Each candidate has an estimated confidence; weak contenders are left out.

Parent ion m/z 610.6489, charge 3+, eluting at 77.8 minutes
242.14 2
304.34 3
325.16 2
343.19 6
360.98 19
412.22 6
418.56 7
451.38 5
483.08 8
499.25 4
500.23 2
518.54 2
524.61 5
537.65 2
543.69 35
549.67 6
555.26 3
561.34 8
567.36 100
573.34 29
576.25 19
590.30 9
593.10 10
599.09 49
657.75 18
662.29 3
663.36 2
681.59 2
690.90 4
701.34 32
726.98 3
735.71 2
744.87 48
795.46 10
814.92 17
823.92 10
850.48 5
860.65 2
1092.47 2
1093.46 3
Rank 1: (ac)-AAGTSSYWEDLRK(tmtpro)
Estimated confidence: 0.99
Alternative assignments: n/a
Elemental formula: C75[13C]7H125N19[15N]2O26
Calculated mass: 1828.9280 Da
Mass error: -1.7 ppm
Share of listed intensity explained: 49%
Bond coverage: 12 of 12
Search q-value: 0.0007
Species: Homo sapiens
Stretches of unproven order: none
Fragment annotation:
| m/z | ion |
|---|---|
| 451.38 | y1 |
| 304.34 | y2²⁺ |
| 360.98 | y3²⁺ |
| 418.56 | y4²⁺ |
| 483.08 | y5²⁺ |
| 576.25 | y6²⁺ |
| 657.75 | y7²⁺ |
| 701.34 | y8²⁺ |
| 744.87 | y9²⁺ |
| 823.92 | y11²⁺ |
| 573.34 | y12³⁺ |
| 242.14 | b3 |
| 343.19 | b4 |
| 590.30 | y2-NH3 |
| 412.22 | b5-H2O |
| 499.25 | b6-H2O |
| 662.29 | b7-H2O |
| 1092.47 | b10-H2O |
| 814.92 | y11-NH3²⁺ or y11-H2O²⁺ |

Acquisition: This sample is of Homo sapiens origin. Proteome integral solubility alteration (PISA) thermal stability assays were used to find proteins whose thermostability changes with calcium, across human cell lysate, yeast lysate and mouse mitochondria. In these runs, HEK293T lysates treated with EGTA, calcium, magnesium or calcium plus magnesium were heated over a 42-62 °C gradient, and the soluble fractions were TMTpro-multiplexed and fractionated. Experimental condition: strain: HEK293T; material: cell lysate, soluble fraction after heating; treatment: thermal gradient 42-62 °C (PISA); fraction: 2. The proteins underwent trypsin digestion. Fragmentation: CID; instrument: Orbitrap Eclipse. Fragment masses are of low resolution, good to about 0.5 m/z.